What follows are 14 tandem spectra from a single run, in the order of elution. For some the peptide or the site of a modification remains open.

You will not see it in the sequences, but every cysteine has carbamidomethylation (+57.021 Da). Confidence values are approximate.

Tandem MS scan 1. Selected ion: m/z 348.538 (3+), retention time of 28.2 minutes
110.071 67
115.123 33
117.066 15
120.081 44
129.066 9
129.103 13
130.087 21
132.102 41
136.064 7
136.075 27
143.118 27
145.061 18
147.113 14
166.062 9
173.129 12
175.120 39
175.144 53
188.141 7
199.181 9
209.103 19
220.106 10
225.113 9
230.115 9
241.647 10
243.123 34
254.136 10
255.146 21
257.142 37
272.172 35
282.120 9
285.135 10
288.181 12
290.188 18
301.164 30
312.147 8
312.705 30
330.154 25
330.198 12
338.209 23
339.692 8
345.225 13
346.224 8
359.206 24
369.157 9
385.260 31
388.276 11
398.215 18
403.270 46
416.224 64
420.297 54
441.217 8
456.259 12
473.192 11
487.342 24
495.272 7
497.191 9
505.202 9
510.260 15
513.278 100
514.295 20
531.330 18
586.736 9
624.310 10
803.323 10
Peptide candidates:
1) K[Methyl]FLQPGSPR [90%]
Intensity explained: 43%
Order not fixed by the main ion series: K1-F2
Explained peaks: 115.123 a1, 117.066 internal GS-CO, 120.081 imm. F, 145.061 internal GS, 175.120 y1, 255.146 y2-NH3, 257.142 y5++, 272.172 y2, 290.188 b2, 359.206 y3, 385.260 b3-H2O, 398.215 y4-H2O, 403.270 b3, 416.224 y4, 495.272 y5-H2O, 513.278 y5, 514.295 b4-NH3, 531.330 b4, 624.310 y6-NH3

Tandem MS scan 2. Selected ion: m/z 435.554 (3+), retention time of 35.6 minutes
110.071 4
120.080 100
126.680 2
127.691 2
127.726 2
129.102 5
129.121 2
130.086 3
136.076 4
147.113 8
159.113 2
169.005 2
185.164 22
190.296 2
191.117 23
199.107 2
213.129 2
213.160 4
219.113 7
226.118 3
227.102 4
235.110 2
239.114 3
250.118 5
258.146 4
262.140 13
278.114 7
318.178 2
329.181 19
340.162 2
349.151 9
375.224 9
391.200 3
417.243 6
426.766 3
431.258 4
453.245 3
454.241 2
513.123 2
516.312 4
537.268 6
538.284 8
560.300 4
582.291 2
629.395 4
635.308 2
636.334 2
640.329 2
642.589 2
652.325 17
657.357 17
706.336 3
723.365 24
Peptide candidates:
1) HTTIESVDFQK [99%]
Intensity explained: 42%
Order not fixed by the main ion series: H1-T2, D8-Q10
Explained peaks: 110.071 imm. H, 120.080 imm. F, 129.102 y1-H2O, 130.086 y1-NH3, 147.113 y1, 239.114 b2, 258.146 y2-NH3, 340.162 b3, 453.245 b4, 537.268 y4, 582.291 b5, 636.334 y5, 706.336 y6-NH3, 723.365 y6

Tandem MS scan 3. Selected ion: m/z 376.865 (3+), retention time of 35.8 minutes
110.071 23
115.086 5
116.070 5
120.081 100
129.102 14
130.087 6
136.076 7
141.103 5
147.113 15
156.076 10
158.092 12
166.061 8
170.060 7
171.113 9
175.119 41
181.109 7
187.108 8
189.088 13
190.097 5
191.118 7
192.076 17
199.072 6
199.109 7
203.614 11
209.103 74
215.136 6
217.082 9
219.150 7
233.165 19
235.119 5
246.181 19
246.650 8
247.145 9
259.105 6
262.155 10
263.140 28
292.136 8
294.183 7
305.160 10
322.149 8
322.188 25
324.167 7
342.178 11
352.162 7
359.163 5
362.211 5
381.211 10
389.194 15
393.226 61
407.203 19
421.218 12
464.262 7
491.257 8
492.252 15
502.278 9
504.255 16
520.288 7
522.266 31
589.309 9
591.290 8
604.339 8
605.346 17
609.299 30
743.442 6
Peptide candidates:
1) AHPTLSEAFR [99%]
Intensity explained: 59%
Order not fixed by the main ion series: A1-H2, P3-T4
Explained peaks: 110.071 imm. H, 120.081 imm. F, 158.092 y1-NH3, 171.113 internal PT-CO, 175.119 y1, 181.109 a2, 189.088 internal SE-CO, 199.072 internal SE-H2O, 199.109 internal PT, 209.103 b2, 217.082 internal SE, 235.119 internal HP, 305.160 y2-NH3, 322.188 y2, 389.194 b4-H2O, 393.226 y3, 407.203 b4, 502.278 b5-H2O, 504.255 y4-H2O, 520.288 b5, 522.266 y4, 589.309 b6-H2O, 591.290 y5-H2O, 609.299 y5

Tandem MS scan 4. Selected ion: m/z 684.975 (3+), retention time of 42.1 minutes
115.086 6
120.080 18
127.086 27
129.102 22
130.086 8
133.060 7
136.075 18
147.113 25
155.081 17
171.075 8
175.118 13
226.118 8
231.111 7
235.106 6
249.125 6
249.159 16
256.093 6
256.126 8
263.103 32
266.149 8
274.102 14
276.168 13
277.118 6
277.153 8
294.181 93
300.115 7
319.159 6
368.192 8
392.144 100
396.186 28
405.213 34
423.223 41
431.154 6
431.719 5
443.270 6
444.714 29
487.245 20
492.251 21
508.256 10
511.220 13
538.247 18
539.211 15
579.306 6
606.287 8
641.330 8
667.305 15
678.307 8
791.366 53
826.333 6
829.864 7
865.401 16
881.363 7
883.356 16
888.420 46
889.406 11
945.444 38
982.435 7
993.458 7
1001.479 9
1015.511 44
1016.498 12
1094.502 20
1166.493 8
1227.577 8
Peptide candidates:
1) GPP[Oxidation]GAP[Oxidation]GEMGPQGPP[Oxidation]GEP[Oxidation]GFR [30%]
2) GPP[Oxidation]GAPGEM[Oxidation]GPQGPP[Oxidation]GEP[Oxidation]GFR [5%]
The doubt is over which residue is modified.
Explained peaks (best match): 120.080 imm. F, 127.086 a2, 155.081 b2, 175.118 y1, 300.115 internal P[Oxidation]GE, 368.192 a5, 396.186 b5, 444.714 y8++, 492.251 y4, 791.366 y7, 826.333 b9, 883.356 b10, 888.420 y8, 945.444 y9, 1227.577 y12

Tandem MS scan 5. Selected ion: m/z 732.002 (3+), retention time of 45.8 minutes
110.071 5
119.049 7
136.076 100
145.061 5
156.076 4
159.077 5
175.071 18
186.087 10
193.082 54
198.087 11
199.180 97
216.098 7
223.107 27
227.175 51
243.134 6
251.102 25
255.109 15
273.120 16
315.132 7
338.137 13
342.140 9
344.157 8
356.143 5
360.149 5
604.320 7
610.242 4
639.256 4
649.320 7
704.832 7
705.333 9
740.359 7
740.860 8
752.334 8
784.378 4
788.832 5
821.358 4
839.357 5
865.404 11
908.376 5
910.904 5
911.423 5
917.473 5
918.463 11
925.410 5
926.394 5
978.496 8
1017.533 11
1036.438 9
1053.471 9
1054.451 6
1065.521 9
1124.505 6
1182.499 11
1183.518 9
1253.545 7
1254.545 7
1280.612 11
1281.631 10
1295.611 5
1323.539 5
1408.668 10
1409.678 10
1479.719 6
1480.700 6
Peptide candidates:
1) LLEGEDAHLSSQQASGQSYSS [90%]
Intensity explained: 74%
Order not fixed by the main ion series: E3-H8, S11-Q12, S15-S18
Explained peaks: 110.071 imm. H, 136.076 imm. Y, 145.061 internal SG, 159.077 internal AS, 175.071 y2-H2O, 186.087 internal GQ, 193.082 y2, 198.087 internal SQ-H2O, 199.180 a2, 216.098 internal SQ, 223.107 internal SY-CO, 227.175 b2, 243.134 internal LE, 251.102 internal SY, 255.109 internal SGQ-H2O, 273.120 internal SGQ, 338.137 y3-H2O, 344.157 internal SQQ, 356.143 y3, 360.149 internal SGQS, 610.242 y6-H2O, 704.832 b13++, 705.333 b13++ iso1, 740.359 b14++, 740.860 b14++ iso1, 865.404 b8, 911.423 b18-NH3++, 978.496 b9, 1065.521 b10, 1280.612 b12, 1408.668 b13, 1409.678 b13 iso1, 1479.719 b14

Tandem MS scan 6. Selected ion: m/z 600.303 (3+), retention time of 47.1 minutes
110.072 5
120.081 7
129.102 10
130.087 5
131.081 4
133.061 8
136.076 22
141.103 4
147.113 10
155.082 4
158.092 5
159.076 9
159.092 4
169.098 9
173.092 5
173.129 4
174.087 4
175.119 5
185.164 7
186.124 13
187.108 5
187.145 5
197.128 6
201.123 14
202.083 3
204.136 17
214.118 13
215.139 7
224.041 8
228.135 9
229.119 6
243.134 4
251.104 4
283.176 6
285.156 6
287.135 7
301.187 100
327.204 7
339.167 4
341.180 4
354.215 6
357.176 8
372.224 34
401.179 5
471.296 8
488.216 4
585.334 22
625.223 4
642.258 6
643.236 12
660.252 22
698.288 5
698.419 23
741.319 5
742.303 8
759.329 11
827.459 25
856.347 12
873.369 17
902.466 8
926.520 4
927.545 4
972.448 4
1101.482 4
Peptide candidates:
1) TGQNSGDVNVEINVAPGK [99%]
Intensity explained: 80%
Order not fixed by the main ion series: T1-G2, G6-D7
Explained peaks: 129.102 y1-H2O, 130.087 y1-NH3, 131.081 a2, 141.103 internal AP-CO, 147.113 y1, 155.082 internal PG, 159.076 b2, 169.098 internal AP, 174.087 internal NS-CO, 186.124 y2-H2O, 187.108 y2-NH3, 201.123 internal VE-CO, 202.083 internal NS, 204.136 y2, 214.118 internal VN, 215.139 internal EI-CO, 228.135 internal IN, 229.119 internal VE, 243.134 internal EI, 283.176 y3-H2O, 285.156 internal NVA, 287.135 b3, 301.187 y3, 327.204 internal INV, 339.167 internal EIN-H2O, 354.215 y4-H2O, 357.176 internal EIN, 372.224 y4, 401.179 b4, 471.296 y5, 488.216 b5, 585.334 y6, 643.236 b7-NH3, 660.252 b7, 698.419 y7, 741.319 b8-H2O, 742.303 b8-NH3, 759.329 b8, 827.459 y8, 856.347 b9-NH3, 873.369 b9, 926.520 y9, 972.448 b10, 1101.482 b11

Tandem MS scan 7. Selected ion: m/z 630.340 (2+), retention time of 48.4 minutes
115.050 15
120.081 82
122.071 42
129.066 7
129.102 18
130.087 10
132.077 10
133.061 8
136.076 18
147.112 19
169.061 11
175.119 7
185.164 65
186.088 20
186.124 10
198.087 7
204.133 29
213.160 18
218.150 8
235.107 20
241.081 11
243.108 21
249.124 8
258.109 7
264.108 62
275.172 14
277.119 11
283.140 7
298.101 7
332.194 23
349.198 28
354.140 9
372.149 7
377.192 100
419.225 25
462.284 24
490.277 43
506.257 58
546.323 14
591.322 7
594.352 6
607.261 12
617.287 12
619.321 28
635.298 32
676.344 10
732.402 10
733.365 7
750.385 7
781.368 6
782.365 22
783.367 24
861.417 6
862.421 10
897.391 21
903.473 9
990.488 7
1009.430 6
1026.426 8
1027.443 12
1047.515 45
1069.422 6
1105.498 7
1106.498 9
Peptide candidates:
1) IVGSGNWGSAIAK [95%]
Intensity explained: 18%
Order not fixed by the main ion series: I1-V2, G5-N6, G8-I11
Explained peaks: 129.102 y1-H2O, 130.087 y1-NH3, 147.112 y1, 185.164 a2, 213.160 b2, 218.150 y2, 546.323 y6, 732.402 y7, 903.473 y9, 990.488 y10, 1047.515 y11

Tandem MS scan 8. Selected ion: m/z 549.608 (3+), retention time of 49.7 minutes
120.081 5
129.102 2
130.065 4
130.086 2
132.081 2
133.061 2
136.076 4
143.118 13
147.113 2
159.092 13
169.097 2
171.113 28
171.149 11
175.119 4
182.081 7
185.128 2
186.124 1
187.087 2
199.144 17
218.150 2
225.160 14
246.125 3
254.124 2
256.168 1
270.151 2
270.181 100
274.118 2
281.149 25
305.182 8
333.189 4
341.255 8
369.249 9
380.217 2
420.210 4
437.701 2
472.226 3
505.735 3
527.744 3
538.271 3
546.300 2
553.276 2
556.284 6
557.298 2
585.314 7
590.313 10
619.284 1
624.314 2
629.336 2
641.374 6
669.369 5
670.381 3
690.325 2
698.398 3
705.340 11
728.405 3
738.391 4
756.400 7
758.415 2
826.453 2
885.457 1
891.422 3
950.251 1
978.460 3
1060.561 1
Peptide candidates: no peptide assigned

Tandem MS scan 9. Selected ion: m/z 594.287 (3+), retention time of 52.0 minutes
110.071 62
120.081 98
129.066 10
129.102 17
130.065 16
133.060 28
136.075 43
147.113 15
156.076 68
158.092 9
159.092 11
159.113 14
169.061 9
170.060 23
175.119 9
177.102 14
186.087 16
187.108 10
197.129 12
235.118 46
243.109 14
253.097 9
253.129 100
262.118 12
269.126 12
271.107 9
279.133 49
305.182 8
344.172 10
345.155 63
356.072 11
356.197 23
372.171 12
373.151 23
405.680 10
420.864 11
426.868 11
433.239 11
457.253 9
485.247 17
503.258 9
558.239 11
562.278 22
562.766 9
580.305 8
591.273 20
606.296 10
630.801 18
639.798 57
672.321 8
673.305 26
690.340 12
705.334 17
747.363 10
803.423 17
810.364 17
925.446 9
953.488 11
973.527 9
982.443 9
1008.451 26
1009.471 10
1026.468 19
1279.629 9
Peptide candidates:
1) QGGFLPGGGSLHSTMTPH [99%]
Intensity explained: 52%
Order not fixed by the main ion series: Q1-G2, F4-L5, G8-L11, S13-T16
Explained peaks: 110.071 imm. H, 120.081 imm. F, 156.076 y1, 158.092 a2, 169.061 b2-NH3, 186.087 b2, 235.118 y2-H2O, 243.109 b3, 253.129 y2, 262.118 internal GGF, 269.126 internal PGGG, 372.171 b4-H2O, 373.151 b4-NH3, 405.680 y7++, 485.247 b5-H2O, 503.258 b5, 562.766 y11++, 591.273 y12++, 630.801 y13-H2O++, 639.798 y13++, 673.305 y6, 705.334 b15-H2O++, 810.364 y7, 953.488 b11-H2O

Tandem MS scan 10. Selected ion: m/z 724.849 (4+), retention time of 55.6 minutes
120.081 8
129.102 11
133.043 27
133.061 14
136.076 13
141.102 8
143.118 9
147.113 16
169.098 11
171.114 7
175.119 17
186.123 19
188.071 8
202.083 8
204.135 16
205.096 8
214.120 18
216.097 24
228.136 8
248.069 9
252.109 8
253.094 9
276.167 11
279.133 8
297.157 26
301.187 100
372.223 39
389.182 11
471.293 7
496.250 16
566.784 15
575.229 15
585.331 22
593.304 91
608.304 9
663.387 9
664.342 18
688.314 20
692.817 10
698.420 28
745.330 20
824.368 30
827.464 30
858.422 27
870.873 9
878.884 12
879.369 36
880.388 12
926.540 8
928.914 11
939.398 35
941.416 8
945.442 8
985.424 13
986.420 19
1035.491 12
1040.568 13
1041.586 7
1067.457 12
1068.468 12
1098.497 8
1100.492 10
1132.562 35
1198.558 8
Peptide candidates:
1) N[Deamidated]HKEEMSQLTGQNSGDVNVEINVAPGK [40%]
2) NHKEEMSQ[Deamidated]LTGQNSGDVNVEINVAPGK [20%]
3) NHKEEMSQLTGQ[Deamidated]NSGDVNVEINVAPGK [20%]
4) NHKEEMSQLTGQN[Deamidated]SGDVNVEINVAPGK [10%]
The doubt is over which residue is modified.
Explained peaks (best match): 129.102 y1-H2O, 147.113 y1, 186.123 y2-H2O, 204.135 y2, 253.094 b2, 301.187 y3, 372.223 y4, 471.293 y5, 585.331 y6, 692.817 b12++, 698.420 y7, 827.464 y8, 870.873 b16-NH3++, 879.369 b16++, 926.540 y9, 928.914 b17++, 985.424 b8, 1040.568 y10, 1098.497 b9

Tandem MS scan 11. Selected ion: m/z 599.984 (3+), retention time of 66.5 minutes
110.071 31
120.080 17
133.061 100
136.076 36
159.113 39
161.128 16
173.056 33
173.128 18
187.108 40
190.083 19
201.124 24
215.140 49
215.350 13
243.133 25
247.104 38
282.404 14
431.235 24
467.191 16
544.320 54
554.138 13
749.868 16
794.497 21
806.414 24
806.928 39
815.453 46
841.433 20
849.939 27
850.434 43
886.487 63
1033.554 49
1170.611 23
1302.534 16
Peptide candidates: unidentified

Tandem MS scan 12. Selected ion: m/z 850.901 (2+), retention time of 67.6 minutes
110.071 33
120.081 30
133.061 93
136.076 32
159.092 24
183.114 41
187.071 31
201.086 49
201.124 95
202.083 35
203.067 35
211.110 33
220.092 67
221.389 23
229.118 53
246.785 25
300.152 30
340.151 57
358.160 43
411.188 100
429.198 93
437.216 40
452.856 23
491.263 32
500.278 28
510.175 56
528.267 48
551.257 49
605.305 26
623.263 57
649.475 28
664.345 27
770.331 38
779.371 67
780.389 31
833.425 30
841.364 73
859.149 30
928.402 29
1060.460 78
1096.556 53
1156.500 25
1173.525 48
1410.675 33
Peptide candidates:
1) EVEAVIPDHCIFASN [99%]
Intensity explained: 61%
Order not fixed by the main ion series: E1-V2, P7-F12
Explained peaks: 110.071 imm. H, 120.081 imm. F, 133.061 y1, 201.086 internal EA, 201.124 a2, 202.083 y2-H2O, 203.067 y2-NH3, 211.110 b2-H2O, 220.092 y2, 229.118 b2, 340.151 b3-H2O, 358.160 b3, 411.188 b4-H2O, 429.198 b4, 510.175 internal PDHC, 528.267 b5, 623.263 internal PDHCI, 770.331 internal PDHCIF, 1060.460 y9, 1156.500 y10-NH3, 1173.525 y10, 1410.675 b12

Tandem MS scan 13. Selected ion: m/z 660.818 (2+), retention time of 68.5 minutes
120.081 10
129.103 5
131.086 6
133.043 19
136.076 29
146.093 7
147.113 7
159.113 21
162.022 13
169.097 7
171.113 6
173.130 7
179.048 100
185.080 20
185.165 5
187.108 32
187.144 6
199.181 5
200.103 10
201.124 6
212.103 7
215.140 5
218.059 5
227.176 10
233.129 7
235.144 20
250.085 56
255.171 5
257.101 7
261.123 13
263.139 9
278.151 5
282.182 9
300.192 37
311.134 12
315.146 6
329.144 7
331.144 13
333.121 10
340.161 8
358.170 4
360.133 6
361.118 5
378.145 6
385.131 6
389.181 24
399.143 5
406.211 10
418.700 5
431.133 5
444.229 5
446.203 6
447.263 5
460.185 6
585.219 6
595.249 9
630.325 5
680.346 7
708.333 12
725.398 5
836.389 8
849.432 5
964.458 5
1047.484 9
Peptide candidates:
1) SVLLCGIEAQAC [99%]
Intensity explained: 48%
Order not fixed by the main ion series: S1-V2, L4-G6, I7-A9
Explained peaks: 133.043 imm. C(cam), 159.113 a2, 169.097 b2-H2O, 179.048 y1, 187.108 b2, 250.085 y2, 282.182 b3-H2O, 300.192 b3, 311.134 internal EAQ-H2O, 329.144 internal EAQ, 331.144 internal LCG, 360.133 y3-H2O, 361.118 y3-NH3, 378.145 y3, 444.229 internal LLCG, 460.185 internal CGIE, 630.325 b6, 725.398 b7-H2O

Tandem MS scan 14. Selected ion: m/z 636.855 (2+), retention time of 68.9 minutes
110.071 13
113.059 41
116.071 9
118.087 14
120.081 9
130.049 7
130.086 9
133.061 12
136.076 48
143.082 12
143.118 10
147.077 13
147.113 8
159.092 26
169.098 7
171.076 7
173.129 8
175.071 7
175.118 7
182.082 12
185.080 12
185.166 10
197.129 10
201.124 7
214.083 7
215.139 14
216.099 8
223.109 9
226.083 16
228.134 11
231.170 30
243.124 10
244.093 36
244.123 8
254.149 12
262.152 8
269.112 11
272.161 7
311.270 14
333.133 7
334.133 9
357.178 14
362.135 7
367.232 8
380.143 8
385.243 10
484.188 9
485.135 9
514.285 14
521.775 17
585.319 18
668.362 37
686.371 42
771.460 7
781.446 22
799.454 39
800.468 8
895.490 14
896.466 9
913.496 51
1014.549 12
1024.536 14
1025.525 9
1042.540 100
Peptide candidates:
1) EK[Methyl]LEATINELV [60%]
2) E[Methyl]KLEATINELV [30%]
The doubt is over which residue is modified.
Explained peaks (best match): 118.087 y1, 197.129 internal TI-H2O, 215.139 internal TI, 216.099 internal NE-CO, 226.083 internal NE-H2O, 228.134 internal IN, 231.170 y2, 244.093 internal NE, 254.149 b2-H2O, 272.161 b2, 357.178 internal INE, 367.232 b3-H2O, 385.243 b3, 514.285 b4, 521.775 b9++, 585.319 b5, 668.362 b6-H2O, 686.371 b6, 771.460 a7, 781.446 b7-H2O, 799.454 b7, 895.490 b8-H2O, 896.466 b8-NH3, 913.496 b8, 1014.549 a9, 1024.536 b9-H2O, 1042.540 b9

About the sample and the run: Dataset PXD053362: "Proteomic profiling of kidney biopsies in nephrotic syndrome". This one is from Homo sapiens. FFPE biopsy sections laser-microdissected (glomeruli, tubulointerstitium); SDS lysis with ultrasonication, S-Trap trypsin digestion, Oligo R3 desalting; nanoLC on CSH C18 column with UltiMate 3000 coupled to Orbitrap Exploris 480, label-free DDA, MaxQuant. The digest was prepared with trypsin. The peptide ions were fragmented by HCD; the mass spectrometer was Orbitrap Exploris 480.